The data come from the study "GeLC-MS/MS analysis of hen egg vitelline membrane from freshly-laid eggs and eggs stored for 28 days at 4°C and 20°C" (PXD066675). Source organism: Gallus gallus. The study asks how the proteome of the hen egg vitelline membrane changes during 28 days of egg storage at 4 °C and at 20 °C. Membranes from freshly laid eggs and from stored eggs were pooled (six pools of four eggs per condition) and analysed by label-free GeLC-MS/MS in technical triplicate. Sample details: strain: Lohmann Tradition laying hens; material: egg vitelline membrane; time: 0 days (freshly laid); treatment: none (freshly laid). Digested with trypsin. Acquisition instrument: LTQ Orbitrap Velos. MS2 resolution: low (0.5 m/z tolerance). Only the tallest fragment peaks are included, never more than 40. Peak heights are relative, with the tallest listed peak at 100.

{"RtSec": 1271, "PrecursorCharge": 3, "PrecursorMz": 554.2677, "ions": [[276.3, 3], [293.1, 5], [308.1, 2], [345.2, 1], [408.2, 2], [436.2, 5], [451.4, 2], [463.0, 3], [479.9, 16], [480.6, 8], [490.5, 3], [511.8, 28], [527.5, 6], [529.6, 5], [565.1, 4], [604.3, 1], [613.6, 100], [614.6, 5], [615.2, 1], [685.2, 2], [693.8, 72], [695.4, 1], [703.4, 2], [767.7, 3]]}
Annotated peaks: 479.9 is y9++, 565.1 is y11++, 613.6 is y12++, 511.8 is y14+++, 436.2 is b4, 604.3 is b6, 703.4 is b7, 693.8 is y13++ or b14++
Peptide call: AGM[Oxidation]C[Carbamidomethyl]PAVGSSPTRPTR
Confidence in the match: very strong, 99%
PTMs: oxidation on M3 and carbamidomethylation on C4
Monoisotopic mass: 1659.7821 Da
Share of listed intensity explained: 81%
Backbone bonds with an ion: 5 of 15
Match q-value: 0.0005
Neutral mass: 1659.781 Da